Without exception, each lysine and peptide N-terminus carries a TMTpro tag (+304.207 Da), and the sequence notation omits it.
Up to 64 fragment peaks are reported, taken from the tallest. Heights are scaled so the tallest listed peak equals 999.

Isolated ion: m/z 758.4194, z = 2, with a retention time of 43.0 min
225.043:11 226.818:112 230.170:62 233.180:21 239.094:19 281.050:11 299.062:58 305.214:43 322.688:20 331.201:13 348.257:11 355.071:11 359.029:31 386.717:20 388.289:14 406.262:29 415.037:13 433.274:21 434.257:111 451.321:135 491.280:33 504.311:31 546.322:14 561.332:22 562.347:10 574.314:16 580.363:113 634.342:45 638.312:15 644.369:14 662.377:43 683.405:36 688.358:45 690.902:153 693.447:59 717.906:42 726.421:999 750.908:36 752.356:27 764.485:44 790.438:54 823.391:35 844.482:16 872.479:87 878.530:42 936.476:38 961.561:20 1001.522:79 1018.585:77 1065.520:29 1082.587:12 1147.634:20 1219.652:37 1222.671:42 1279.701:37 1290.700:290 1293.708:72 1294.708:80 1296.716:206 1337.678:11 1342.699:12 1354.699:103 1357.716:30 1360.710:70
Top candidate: EGM[Oxidation]NAIEK
How sure: 99%
Modified residues: oxidation on M3
Precursor error: -1.1 ppm
Matched intensity: 52%
Backbone bonds with an ion: 7 of 7
Protein match: DNA-directed RNA polymerase subunit beta' (rpoC, Q6MJ10)
Stretches of unproven order: none
Interpreted peaks:
726.421 → p-CH4SO^2
451.321 → y1
580.363 → y2
434.257 → b1
872.479 → b6-CH4SO
1001.522 → b7-CH4SO
1018.585 → y7-CH4SO
693.447 → y3
688.358 → b4-CH4SO
764.485 → y4
305.214 → whole tag
878.530 → y5
936.476 → b6
823.391 → b5
491.280 → b2
1065.520 → b7
406.262 → a1
752.356 → b4
961.561 → y6-CH4SO
574.314 → b3-CH4SO
638.312 → b3
1082.587 → y7
562.347 → y2-H2O

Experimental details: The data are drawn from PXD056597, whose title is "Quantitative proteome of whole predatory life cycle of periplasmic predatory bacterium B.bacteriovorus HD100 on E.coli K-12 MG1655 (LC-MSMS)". organism=Bdellovibrio bacteriovorus HD100. The enzyme used for digestion was trypsin. The measurements were made on Orbitrap Fusion Lumos.